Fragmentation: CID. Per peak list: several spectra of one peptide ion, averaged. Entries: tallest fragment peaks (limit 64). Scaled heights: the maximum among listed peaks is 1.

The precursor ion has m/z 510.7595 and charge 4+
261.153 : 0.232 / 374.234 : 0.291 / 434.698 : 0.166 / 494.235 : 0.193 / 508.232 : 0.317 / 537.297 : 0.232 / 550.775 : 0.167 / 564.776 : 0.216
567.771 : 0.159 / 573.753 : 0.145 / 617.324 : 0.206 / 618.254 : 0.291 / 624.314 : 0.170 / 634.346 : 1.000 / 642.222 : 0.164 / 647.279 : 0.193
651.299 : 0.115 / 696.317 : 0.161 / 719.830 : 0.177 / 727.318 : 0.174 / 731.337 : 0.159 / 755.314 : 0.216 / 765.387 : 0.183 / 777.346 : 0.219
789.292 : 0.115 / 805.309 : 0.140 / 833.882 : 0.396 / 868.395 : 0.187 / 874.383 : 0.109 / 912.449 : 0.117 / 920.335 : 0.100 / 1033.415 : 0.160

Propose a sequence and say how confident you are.
LFILDHHDHFMPYLNK (secure)

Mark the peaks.
* 537.297 = y4
* 634.346 = y5
* 765.387 = y6
* 912.449 = y7
* 651.299 = y10++
* 719.830 = y11++
* 777.346 = y12++
* 261.153 = b2
* 374.234 = b3
* 564.776 = b9++
* 833.882 = b13++
* 617.324 = y5-NH3

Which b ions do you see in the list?
b2, b3, b9 and b13.

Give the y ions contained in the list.
y4, y5, y6, y7, y10, y11 and y12.

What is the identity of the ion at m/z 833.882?
mz=833.882; ion=b13++; description=the first 13 residues (LFILDHHDHFMPY), charge 2+